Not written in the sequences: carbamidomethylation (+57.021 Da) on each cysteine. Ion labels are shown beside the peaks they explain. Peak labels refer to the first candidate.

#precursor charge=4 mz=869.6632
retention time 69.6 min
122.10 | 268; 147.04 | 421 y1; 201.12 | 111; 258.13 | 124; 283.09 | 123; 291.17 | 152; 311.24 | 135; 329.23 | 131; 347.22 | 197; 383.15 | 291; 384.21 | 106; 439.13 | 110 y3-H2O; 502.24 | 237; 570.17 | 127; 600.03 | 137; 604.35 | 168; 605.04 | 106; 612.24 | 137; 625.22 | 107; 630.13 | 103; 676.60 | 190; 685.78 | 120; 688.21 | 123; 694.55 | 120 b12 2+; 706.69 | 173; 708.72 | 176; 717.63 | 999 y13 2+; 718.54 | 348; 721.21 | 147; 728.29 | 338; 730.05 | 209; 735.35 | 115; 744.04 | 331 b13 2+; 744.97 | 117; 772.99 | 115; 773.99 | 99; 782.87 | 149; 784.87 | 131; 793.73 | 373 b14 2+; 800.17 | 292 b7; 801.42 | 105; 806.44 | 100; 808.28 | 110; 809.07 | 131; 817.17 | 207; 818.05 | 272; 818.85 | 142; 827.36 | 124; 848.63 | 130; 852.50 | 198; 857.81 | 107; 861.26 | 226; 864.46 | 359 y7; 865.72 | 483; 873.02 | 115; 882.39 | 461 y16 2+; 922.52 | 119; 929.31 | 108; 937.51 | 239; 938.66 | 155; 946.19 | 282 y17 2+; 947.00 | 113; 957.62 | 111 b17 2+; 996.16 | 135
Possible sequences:
1. [Gln->pyro-Glu]-QDSNRSEKETTQVVQEAEPESGAQPRPGYFK - 0.99
Precursor error: -1.5 ppm; Intensity explained: 31%; Bond coverage: 9 of 30; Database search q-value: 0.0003; Protein match: Protein PRRC2C (Prrc2c, Q3TLH4); Location: 608-638

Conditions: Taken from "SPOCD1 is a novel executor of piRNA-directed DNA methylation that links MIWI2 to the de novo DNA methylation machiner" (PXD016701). Material from Mus musculus was analysed. Sample conditions: material: foetal testis; time: embryonic day 16.5; genotype: wild type; treatment: benzonase; extract: anti-HA immunoprecipitation. The peptides result from digestion with trypsin. Recorded with HCD fragmentation (instrument: Orbitrap Fusion Lumos). Fragment tolerance: 0.5 m/z.